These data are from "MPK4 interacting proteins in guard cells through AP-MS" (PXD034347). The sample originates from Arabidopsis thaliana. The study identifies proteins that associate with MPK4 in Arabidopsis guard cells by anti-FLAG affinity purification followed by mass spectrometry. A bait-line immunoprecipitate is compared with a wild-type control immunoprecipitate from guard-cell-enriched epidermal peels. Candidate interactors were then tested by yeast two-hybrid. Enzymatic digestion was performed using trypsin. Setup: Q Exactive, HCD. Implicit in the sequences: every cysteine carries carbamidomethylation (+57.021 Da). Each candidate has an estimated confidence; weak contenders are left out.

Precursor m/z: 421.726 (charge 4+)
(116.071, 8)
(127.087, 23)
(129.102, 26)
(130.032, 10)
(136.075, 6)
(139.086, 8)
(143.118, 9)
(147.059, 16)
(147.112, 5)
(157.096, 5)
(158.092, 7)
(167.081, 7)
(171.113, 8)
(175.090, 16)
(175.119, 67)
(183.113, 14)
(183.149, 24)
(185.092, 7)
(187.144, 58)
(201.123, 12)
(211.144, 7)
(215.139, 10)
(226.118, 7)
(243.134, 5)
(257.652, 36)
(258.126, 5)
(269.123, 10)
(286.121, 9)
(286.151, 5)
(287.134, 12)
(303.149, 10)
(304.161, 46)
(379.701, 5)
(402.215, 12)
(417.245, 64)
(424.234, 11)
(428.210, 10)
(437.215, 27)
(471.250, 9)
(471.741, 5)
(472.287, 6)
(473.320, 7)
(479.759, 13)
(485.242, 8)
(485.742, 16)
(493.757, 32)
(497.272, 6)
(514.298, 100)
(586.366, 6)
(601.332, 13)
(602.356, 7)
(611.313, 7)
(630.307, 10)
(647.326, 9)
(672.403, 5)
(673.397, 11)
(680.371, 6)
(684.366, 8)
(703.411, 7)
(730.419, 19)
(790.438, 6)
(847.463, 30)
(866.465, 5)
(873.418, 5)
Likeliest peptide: CK[Methyl]VNNKDLPSPIER
Assignment confidence: 90%
Chemical formula: C71H122N22O23S
Cleavages seen: 11 of 13
Annotated peaks:
- y4, 514.298
- y1, 175.119
- y3, 417.245
- y2, 304.161
- y4^2, 257.652
- b8^2, 493.757
- b7^2, 437.215
- LP-28 internal, 183.149
- y5, 601.332
- b3, 402.215
- y2-17, 287.134
- IE-28 internal, 215.139
- b2, 303.149
- b5, 630.307
- b7-18^2, 428.210
- b2-17, 286.121
- b8-17^2, 485.242
- LP internal, 211.144
- y1-17, 158.092
- PS internal, 185.092
- PS-18 internal, 167.081
- y4-17, 497.272
- y6-18, 680.371
- b7, 873.418
- b6^2, 379.701
- PS-28 internal, 157.096
- y2-18, 286.151
- IE internal, 243.134